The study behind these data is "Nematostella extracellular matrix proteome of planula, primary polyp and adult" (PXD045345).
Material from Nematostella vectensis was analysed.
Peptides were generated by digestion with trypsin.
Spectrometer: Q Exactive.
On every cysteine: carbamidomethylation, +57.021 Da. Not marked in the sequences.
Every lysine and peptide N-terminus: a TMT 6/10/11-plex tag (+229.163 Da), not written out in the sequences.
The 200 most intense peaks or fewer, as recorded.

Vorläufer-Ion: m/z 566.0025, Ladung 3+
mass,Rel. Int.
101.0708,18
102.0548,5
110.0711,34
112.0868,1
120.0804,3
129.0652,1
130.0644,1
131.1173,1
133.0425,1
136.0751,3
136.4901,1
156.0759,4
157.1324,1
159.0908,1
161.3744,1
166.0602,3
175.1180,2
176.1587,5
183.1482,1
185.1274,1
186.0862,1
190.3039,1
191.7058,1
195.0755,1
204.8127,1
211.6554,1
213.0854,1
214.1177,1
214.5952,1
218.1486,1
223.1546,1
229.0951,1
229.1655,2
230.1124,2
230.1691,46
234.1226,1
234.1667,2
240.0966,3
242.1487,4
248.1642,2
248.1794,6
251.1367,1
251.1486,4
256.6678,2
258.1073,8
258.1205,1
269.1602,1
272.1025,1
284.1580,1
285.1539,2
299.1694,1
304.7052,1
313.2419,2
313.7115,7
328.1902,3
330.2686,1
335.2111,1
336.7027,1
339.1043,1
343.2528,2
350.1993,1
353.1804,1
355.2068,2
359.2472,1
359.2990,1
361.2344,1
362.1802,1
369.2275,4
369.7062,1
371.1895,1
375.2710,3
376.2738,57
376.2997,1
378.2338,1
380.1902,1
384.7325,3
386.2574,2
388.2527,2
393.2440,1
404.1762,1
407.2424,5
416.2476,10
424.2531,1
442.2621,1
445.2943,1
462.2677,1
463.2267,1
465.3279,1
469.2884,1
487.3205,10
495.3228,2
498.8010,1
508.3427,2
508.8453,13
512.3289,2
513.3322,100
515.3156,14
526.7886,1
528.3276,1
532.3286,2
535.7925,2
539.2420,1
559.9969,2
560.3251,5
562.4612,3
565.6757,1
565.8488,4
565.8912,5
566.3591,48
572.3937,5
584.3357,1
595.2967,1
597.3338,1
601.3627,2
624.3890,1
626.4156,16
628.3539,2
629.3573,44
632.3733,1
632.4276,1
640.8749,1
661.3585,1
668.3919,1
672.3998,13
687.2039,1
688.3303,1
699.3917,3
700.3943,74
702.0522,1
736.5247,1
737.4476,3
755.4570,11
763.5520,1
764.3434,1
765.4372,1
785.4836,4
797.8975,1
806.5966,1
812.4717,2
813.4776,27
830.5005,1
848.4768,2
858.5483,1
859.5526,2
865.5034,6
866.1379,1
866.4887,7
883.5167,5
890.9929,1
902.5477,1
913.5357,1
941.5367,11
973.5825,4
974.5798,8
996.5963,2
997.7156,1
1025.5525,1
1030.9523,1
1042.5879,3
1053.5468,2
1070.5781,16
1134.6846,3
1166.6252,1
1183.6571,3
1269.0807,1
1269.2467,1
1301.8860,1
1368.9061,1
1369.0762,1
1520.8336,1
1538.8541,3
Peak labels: 101.0708 = Imm-Q; 102.0548 = Imm-E; 110.0711 = Imm-H; 157.1324 = internal AL-CO; 159.0908 = Imm-W; 185.1274 = internal AL; 186.0862 = internal NA; 214.1177 = internal VN; 223.1546 = internal LH-CO; 230.1124 = internal QE-CO; 230.1691 = cleaved tag; 240.0966 = internal QE-H2O; 242.1487 = internal LQ; 251.1486 = internal LH; 258.1073 = internal QE; 285.1539 = internal VNA; 299.1694 = internal NAL; 313.7115 = y3²⁺; 353.1804 = internal LQE-H2O; 359.2472 = y1-NH3; 362.1802 = internal ELH-H2O; 369.2275 = y4-H2O²⁺; 371.1895 = internal LQE; 376.2738 = y1; 378.2338 = y4²⁺; 380.1902 = internal ELH; 388.2527 = a1; 416.2476 = b1; 442.2621 = y5²⁺; 487.3205 = a2; 495.3228 = y2-H2O; 498.8010 = y6²⁺; 513.3322 = y2; 515.3156 = b2; 559.9969 = prec-H2O³⁺; 560.3251 = prec-NH3³⁺; 601.3627 = a3; 626.4156 = y3; 629.3573 = b3; 640.8749 = y9²⁺; 672.3998 = a4; 700.3943 = b4; 737.4476 = y4-H2O; 755.4570 = y4; 785.4836 = a5; 813.4776 = b5; 865.5034 = y5-H2O; 866.4887 = y5-NH3; 883.5167 = y5; 913.5357 = a6; 941.5367 = b6; 996.5963 = y6; 1042.5879 = a7; 1053.5468 = b7-NH3; 1070.5781 = b7; 1166.6252 = b8-NH3; 1183.6571 = b8
Match: WVNALQELHK, probability 0.99
Mods: only the fixed ones | Elemental formula: C73[13C]8H128N18[15N]2O19 | Mass error: -1.0 ppm | Bonds covered: 9 of 9 | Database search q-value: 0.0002 | Species: Nematostella vectensis